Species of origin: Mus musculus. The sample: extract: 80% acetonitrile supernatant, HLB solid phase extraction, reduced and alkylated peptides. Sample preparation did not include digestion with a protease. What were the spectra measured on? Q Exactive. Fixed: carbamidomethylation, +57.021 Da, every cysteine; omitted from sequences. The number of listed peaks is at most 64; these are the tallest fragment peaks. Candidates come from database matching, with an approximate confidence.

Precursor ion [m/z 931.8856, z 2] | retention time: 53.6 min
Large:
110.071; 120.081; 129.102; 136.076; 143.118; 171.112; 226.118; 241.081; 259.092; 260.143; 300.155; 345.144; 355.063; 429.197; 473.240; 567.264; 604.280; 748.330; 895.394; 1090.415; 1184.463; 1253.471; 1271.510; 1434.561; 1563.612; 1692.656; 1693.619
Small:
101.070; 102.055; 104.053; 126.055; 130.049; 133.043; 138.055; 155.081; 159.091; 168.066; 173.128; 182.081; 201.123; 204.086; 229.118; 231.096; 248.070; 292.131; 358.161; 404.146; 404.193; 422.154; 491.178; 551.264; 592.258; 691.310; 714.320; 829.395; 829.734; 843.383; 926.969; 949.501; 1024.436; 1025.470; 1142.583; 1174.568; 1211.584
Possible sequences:
1. AVEEYSCEFGSMKYY 99%
Elemental formula: C83H115N17O28S2 | Calculated mass: 1861.7539 Da | Bonds covered: 13 of 14 | Measured neutral mass: 1861.757 Da
Matched peaks:
mz,ion
143.118,a2
136.076,Imm-Y
171.112,b2
1434.561,y11
748.330,y6
1271.510,y10
259.092,int. EE
473.240,y3
345.144,y2
120.081,Imm-F
300.155,b3
1184.463,y9
429.197,b4
895.394,y7
1692.656,y13
604.280,y4
1563.612,y12
260.143,int. MK
241.081,int. EE-H2O
102.055,Imm-E
182.081,y1
592.258,b5
691.310,y5
1024.436,y8
422.154,int. EEY
133.043,Imm-C(cam)
231.096,int. EE-CO
201.123,int. VE-CO
404.146,int. EEY-H2O
229.118,int. VE
104.053,Imm-M
404.193,int. GSMK
358.161,int. VEE
292.131,int. FGS
248.070,int. SC